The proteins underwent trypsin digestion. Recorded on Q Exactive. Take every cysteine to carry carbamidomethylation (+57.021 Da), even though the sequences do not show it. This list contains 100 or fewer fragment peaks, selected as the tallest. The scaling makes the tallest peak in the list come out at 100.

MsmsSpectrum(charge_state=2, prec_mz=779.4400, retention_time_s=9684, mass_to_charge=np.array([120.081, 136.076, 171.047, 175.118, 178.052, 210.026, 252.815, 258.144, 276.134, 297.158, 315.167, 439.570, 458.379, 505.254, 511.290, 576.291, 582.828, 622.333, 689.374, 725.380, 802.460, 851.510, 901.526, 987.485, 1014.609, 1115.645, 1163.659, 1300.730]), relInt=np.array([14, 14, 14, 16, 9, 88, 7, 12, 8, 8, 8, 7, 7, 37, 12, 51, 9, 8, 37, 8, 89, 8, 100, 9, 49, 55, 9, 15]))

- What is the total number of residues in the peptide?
  15 residues.

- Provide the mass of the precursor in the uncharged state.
  In daltons, 1556.865, from (m/z − 1.00728) × 2.

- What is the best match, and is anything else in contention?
  SGIGQTLVLLAGLCR - 99%

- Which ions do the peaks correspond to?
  [(901.53, "y(8)"), (802.46, "y(7)"), (576.29, "y(5)"), (1014.61, "y(9)"), (505.25, "y(4)"), (689.37, "y(6)"), (175.12, "y(1)"), (1300.73, "y(12)"), (258.14, "b(3)"), (315.17, "b(4)"), (297.16, "b(4)-H2O")]